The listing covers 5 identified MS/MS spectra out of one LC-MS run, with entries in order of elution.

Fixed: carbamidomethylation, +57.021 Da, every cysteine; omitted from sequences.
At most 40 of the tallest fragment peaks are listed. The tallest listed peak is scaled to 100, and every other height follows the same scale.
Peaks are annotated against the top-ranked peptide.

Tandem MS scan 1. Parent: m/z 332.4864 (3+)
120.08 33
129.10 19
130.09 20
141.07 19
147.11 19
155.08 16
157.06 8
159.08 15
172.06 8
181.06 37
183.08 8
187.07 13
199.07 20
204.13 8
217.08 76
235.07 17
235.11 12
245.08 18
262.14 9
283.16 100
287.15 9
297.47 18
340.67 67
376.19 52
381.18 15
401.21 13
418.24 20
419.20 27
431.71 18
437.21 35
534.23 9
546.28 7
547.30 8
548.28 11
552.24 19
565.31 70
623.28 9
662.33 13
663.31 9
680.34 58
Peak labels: {"y1": 147.11, "y2": 262.14, "y3": 418.24, "y4": 565.31, "y4^2": 283.16, "y5": 680.34, "y5^2": 340.67, "y6^2": 376.19, "b2": 245.08, "y1-H2O": 129.10, "y1-NH3": 130.09, "y3-NH3": 401.21, "y4-H2O": 547.30, "y4-NH3": 548.28, "y5-H2O": 662.33, "y5-NH3": 663.31, "y7-H2O^2": 431.71, "a2": 217.08, "int(AD-CO)": 159.08, "int(AD)": 187.07, "int(DFR)": 419.20, "int(DFRD)": 534.23, "F immonium": 120.08}
Peptide call: DEADFRDK
How sure: 99%
Alternatives: nothing close

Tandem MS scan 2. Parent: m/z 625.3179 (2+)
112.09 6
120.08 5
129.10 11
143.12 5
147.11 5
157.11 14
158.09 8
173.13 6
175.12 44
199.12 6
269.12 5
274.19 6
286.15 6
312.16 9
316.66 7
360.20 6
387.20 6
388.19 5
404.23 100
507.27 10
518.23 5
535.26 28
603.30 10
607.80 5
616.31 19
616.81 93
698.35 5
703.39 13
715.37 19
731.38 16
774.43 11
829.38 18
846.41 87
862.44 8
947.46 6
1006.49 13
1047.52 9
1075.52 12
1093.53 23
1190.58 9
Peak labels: {"y1": 175.12, "y3": 404.23, "y6": 715.37, "y7": 862.44, "y9": 1006.49, "y10": 1093.53, "b4": 388.19, "b5": 535.26, "b6^2": 316.66, "b7": 731.38, "b8": 846.41, "b9": 947.46, "b10": 1075.52, "y1-H2O": 157.11, "y1-NH3": 158.09, "y2-NH3": 286.15, "y3-NH3": 387.20, "y6-NH3": 698.35, "b5-NH3": 518.23, "b8-NH3": 829.38, "a4": 360.20, "a5": 507.27, "a7": 703.39, "a10": 1047.52, "p-H2O^2": 616.31, "p-NH3^2": 616.81, "int(PVD)": 312.16, "R-NH3 immonium": 112.09, "F immonium": 120.08}
Peptide call: RSGSFPVDTQR
How sure: 99%
Alternatives: nothing close

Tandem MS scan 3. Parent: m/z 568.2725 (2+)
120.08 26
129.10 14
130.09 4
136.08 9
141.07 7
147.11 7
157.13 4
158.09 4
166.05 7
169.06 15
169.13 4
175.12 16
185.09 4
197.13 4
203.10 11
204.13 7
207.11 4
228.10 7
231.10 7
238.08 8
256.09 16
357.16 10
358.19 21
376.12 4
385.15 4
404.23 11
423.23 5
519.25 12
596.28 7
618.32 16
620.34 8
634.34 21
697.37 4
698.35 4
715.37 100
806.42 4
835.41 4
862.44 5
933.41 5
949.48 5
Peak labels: {"y1": 175.12, "y3": 404.23, "y4": 519.25, "y5": 618.32, "y6": 715.37, "y6^2": 358.19, "y7": 862.44, "y8": 949.48, "y1-NH3": 158.09, "y6-H2O": 697.37, "y6-NH3": 698.35, "b2-H2O": 169.06, "b3-H2O": 256.09, "int(PV-CO)": 169.13, "int(PV)": 197.13, "F immonium": 120.08}
Peptide call: [+42.0106]-SGSFPVDTQR
How sure: 99%
Alternatives: nothing close

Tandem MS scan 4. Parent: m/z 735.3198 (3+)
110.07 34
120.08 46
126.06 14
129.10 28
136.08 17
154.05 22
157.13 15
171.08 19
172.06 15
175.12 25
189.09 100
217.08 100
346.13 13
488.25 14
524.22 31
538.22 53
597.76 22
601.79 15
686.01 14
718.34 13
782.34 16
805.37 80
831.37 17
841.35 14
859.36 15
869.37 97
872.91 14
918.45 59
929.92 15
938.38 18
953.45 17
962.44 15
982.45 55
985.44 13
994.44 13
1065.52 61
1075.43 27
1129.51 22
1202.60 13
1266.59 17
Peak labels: {"y1": 175.12, "y6": 782.34, "y7": 869.37, "y8": 982.45, "y9": 1129.51, "y10": 1266.59, "y15^2": 929.92, "y16^2": 994.44, "b2": 217.08, "b3": 346.13, "b8": 938.38, "b9": 1075.43, "b9^2": 538.22, "y4-CH4SO": 488.25, "y6-CH4SO": 718.34, "y7-CH4SO": 805.37, "y8-CH4SO": 918.45, "y9-CH4SO": 1065.52, "y16-CH4SO^2": 962.44, "y16-H2O^2": 985.44, "a2": 189.09, "H immonium": 110.07, "F immonium": 120.08, "Y immonium": 136.08}
Peptide call: SEEDGKEYHFISTEEM[+15.9949]TR
How sure: 90%
Alternatives: nothing close

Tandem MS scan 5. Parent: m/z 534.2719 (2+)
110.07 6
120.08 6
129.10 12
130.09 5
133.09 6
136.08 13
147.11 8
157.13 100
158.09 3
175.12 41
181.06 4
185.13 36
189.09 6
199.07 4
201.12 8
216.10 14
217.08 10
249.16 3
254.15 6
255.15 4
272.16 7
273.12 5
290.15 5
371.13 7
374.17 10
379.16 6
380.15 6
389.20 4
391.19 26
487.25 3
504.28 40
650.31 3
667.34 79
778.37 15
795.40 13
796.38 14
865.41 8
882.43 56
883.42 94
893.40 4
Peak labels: {"y1": 175.12, "y2": 290.15, "y3": 391.19, "y4": 504.28, "y5": 667.34, "y6": 796.38, "y7": 883.42, "b2": 185.13, "b3": 272.16, "y1-NH3": 158.09, "y2-NH3": 273.12, "y3-NH3": 374.17, "y4-NH3": 487.25, "y5-NH3": 650.31, "y6-H2O": 778.37, "y7-H2O": 865.41, "b3-H2O": 254.15, "a2": 157.13, "int(SQ[+0.9840]-CO)": 189.09, "int(SQ[+0.9840]-H2O)": 199.07, "int(LS)": 201.12, "int(SQ[+0.9840])": 217.08, "int(SQ[+0.9840]Y)": 380.15, "Y immonium": 136.08}
Peptide call: ALSQ[+0.9840]YLTDR
How sure: 99%
Alternatives: nothing close

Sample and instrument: Species: Homo sapiens. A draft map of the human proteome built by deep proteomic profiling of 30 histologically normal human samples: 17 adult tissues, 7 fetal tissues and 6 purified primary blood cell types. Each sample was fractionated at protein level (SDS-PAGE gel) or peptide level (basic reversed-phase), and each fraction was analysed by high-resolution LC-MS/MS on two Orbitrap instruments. Experimental condition: clinical group: histologically normal; time: adult; material: natural killer cells; extract: SDS-PAGE gel protein fractionation; method: gel fractionation, LTQ Orbitrap Elite; fraction: 01. Protease for the digest: trypsin. Which fragmentation method? HCD.